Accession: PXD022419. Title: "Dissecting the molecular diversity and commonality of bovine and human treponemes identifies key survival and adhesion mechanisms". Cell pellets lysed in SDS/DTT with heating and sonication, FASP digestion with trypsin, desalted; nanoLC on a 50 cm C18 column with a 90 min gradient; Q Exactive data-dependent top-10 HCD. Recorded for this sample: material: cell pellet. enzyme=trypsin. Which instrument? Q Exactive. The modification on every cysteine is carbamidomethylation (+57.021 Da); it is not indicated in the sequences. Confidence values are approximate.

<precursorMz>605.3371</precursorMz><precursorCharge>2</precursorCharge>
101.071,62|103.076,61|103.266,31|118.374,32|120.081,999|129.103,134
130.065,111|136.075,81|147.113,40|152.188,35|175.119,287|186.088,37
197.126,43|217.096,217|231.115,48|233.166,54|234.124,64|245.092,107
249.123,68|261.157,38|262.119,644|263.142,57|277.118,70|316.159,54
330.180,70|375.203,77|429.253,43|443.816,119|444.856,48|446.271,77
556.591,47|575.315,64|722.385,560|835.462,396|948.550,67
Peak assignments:
m/z 175.119: y1 +R
m/z 446.271: y4 +LSA
m/z 575.315: y5 +E
m/z 722.385: y6 +F
m/z 835.462: y7 +I
m/z 948.550: y8 +I
m/z 262.119: b2 +FN
m/z 375.203: b3 +I
m/z 316.159: y3-NH3
m/z 245.092: b2-NH3
m/z 234.124: a2
m/z 249.123: internal FE-CO
m/z 277.118: internal FE
m/z 120.081: F immonium
Proposed sequence: FNIIFELSAR 99%
PTMs: none
Molecular formula: C57H88N14O15
Monoisotopic mass: 1208.6554 Da
Precursor error: +3.5 ppm
Explained intensity: 71%
Cleavages seen: 6 of 9
Neutral mass: 1208.660 Da
Order not shown by the fragments: F1-N2, L7-A9